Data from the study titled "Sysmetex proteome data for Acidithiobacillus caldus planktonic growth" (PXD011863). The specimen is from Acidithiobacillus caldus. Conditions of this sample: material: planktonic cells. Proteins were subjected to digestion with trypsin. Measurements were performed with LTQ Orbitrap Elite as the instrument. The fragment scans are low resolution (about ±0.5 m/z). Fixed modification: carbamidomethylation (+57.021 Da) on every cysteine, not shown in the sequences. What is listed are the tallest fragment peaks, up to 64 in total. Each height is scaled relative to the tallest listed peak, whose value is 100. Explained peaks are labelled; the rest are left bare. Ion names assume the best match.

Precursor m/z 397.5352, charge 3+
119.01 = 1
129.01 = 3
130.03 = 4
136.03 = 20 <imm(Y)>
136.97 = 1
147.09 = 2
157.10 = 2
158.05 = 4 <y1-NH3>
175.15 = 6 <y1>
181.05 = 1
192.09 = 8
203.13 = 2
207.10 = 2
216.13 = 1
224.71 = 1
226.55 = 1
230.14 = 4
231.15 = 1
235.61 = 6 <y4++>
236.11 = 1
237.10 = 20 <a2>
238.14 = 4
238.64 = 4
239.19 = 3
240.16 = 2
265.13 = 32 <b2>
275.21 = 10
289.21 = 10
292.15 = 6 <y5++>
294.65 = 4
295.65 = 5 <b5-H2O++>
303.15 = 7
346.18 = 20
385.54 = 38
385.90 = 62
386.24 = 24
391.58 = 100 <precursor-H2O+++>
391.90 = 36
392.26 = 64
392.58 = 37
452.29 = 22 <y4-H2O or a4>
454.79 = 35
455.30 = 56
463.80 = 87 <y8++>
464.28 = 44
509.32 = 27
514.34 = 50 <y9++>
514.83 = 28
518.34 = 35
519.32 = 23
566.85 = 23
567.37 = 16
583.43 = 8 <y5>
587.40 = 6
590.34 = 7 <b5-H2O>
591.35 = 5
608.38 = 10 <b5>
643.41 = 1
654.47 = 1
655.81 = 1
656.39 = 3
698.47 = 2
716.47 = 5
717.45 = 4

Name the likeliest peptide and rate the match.
YTQSQIGTHR 99%